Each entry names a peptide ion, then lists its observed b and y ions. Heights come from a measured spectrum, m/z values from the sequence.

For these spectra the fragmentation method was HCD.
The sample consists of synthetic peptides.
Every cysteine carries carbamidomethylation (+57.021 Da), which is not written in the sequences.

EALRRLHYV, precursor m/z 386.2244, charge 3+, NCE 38
#1 118.086 34 y(1)
#2 201.087 14 b(2)
#3 281.150 21 y(2)
#4 313.690 100 b(5)^2+
#5 370.232 37 b(6)^2+
#6 438.762 70 b(7)^2+
#7 470.272 14 b(4)
#8 478.793 4 y(7)^2+
#9 514.312 14 y(8)^2+
#10 520.293 4 b(8)^2+
#11 626.373 9 b(5)
#12 687.394 3 y(5)
#13 739.457 45 b(6)
#14 876.516 3 b(7)

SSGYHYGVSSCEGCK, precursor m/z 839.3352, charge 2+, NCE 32
#1 147.113 22 y(1)
#2 232.093 11 b(3)
#3 307.143 12 y(2)
#4 364.165 46 y(3)
#5 493.208 16 y(4)
#6 532.215 50 b(5)
#7 642.261 55 y(11)^2+
#8 653.238 13 y(5)
#9 695.278 38 b(6)
#10 723.792 10 y(12)^2+
#11 740.270 18 y(6)
#12 752.300 23 b(7)
#13 827.302 55 y(7)
#14 851.368 26 b(8)
#15 926.371 12 y(8)
#16 983.392 100 y(9)
#17 1146.455 79 y(10)
#18 1283.514 19 y(11)
#19 1314.505 13 b(12)

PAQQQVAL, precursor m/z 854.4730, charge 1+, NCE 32
#1 132.102 1 y(1)
#2 169.097 14 b(2)
#3 203.139 4 y(2)
#4 297.156 91 b(3)
#5 302.207 2 y(3)
#6 425.214 81 b(4)
#7 430.266 3 y(4)
#8 553.273 100 b(5)
#9 558.325 4 y(5)
#10 652.341 60 b(6)
#11 686.383 3 y(6)
#12 723.378 21 b(7)

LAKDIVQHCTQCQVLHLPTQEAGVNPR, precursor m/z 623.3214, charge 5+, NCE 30
#1 175.119 8 y(1)
#2 185.128 4 b(2)
#3 243.145 1 y(4)^2+
#4 272.172 15 y(2)
#5 307.174 4 y(6)^2+
#6 386.215 34 y(3)
#7 428.250 6 b(4)
#8 485.283 14 y(4)
#9 533.279 3 b(9)^2+
#10 541.334 2 b(5)
#11 542.305 100 y(5)
#12 583.803 2 b(10)^2+
#13 613.342 53 y(6)
#14 640.403 3 b(6)
#15 644.657 21 b(16)^3+
#16 647.832 11 b(11)^2+
#17 682.352 17 b(17)^3+
#18 683.350 7 y(18)^3+
#19 714.703 1 b(18)^3+
#20 727.848 5 b(12)^2+
#21 742.384 45 y(7)
#22 748.386 17 b(19)^3+
#23 768.461 3 b(7)
#24 791.072 6 b(20)^3+
#25 834.086 7 b(21)^3+
#26 841.411 6 b(14)^2+
#27 897.953 7 b(15)^2+
#28 966.483 11 b(16)^2+
#29 1023.025 14 b(17)^2+
#30 1024.521 6 y(18)^2+

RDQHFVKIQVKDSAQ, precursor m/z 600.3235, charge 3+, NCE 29
#1 147.076 100 y(1)
#2 218.114 17 y(2)
#3 269.130 26 b(4)^2+
#4 272.135 21 b(2)
#5 305.146 3 y(3)
#6 342.664 76 b(5)^2+
#7 392.198 44 b(6)^2+
#8 400.194 9 b(3)
#9 420.173 4 y(4)
#10 444.743 4 y(8)^2+
#11 456.246 59 b(7)^2+
#12 508.790 30 y(9)^2+
#13 512.788 59 b(8)^2+
#14 537.253 58 b(4)
#15 548.267 26 y(5)
#16 558.325 8 y(10)^2+
#17 576.817 29 b(9)^2+
#18 626.352 29 b(10)^2+
#19 631.859 5 y(11)^2+
#20 647.336 29 y(6)
#21 684.321 21 b(5)
#22 690.399 12 b(11)^2+
#23 747.912 14 b(12)^2+
#24 764.418 3 y(13)^2+
#25 775.394 32 y(7)
#26 783.390 67 b(6)
#27 791.428 15 b(13)^2+
#28 826.947 72 b(14)^2+
#29 888.479 39 y(8)
#30 911.485 16 b(7)
#31 1016.573 23 y(9)
#32 1024.569 4 b(8)
#33 1115.642 6 y(10)
#34 1262.710 2 y(11)

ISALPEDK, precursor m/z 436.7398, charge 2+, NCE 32
#1 147.113 3 y(1)
#2 201.123 9 b(2)
#3 262.140 26 y(2)
#4 272.160 6 b(3)
#5 391.182 4 y(3)
#6 488.235 100 y(4)
#7 601.319 12 y(5)
#8 672.356 16 y(6)
#9 759.388 40 y(7)

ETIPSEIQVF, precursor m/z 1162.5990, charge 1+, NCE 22
#1 393.213 4 y(3)
#2 506.297 4 y(4)
#3 528.266 1 b(5)
#4 635.340 1 y(5)
#5 657.309 15 b(6)
#6 770.393 22 b(7)
#7 819.425 100 y(7)
#8 898.452 24 b(8)
#9 932.509 9 y(8)
#10 997.520 51 b(9)